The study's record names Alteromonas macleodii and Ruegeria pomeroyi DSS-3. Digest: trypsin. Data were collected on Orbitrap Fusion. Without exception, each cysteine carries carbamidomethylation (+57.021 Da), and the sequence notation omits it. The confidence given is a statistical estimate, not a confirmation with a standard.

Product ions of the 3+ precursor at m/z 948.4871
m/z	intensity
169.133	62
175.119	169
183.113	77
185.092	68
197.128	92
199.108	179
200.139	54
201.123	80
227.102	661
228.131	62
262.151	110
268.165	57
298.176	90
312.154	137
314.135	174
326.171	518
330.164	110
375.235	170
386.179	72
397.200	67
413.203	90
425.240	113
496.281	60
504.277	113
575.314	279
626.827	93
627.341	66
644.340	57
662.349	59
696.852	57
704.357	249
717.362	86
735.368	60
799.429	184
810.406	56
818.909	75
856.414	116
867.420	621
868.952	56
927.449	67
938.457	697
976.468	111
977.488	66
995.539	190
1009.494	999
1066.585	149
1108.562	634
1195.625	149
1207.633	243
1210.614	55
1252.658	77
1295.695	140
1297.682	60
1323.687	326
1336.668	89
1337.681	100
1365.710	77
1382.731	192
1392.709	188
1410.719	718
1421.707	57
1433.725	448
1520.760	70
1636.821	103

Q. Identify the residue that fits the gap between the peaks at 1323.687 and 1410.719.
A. Peak-to-peak difference 87.032; matches serine (S), residue mass 87.032.

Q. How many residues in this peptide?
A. 27 residues long.

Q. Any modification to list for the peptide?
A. No modification to report.

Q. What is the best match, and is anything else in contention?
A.
1) LSELEARPVAEGASPEVVAAYEAELSR (confidence 0.99)

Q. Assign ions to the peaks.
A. 1009.494 is y9, 1410.719 is b14, 938.457 is y8, 227.102 is internal PE, 1108.562 is y10, 867.420 is y7, 326.171 is internal PEV, 1433.725 is y13, 1323.687 is b13, 575.314 is y5, 704.357 is y6, 1207.633 is y11, 1382.731 is a14, 995.539 is b9, 1392.709 is b14-H2O, 799.429 is b7, 199.108 is internal PE-CO, 314.135 is internal SPE, 375.235 is y3, 175.119 is y1, 1195.625 is b11, 1066.585 is b10, 1295.695 is a13, 312.154 is b3-H2O, 425.240 is b4-H2O, 504.277 is y4, 330.164 is b3, 262.151 is y2, 1636.821 is b16, 1337.681 is y12 iso1, 626.827 is b12^2, 197.128 is internal PV, 413.203 is internal SPEV, 1336.668 is y12, 717.362 is y13^2, 201.123 is b2, 1252.658 is b12, 183.113 is b2-H2O, 818.909 is b16^2, 1520.760 is y14, 185.092 is internal SP, 169.133 is internal PV-CO, 662.349 is b13^2, 696.852 is b14-H2O^2, 268.165 is internal PVA, 810.406 is b16-NH3^2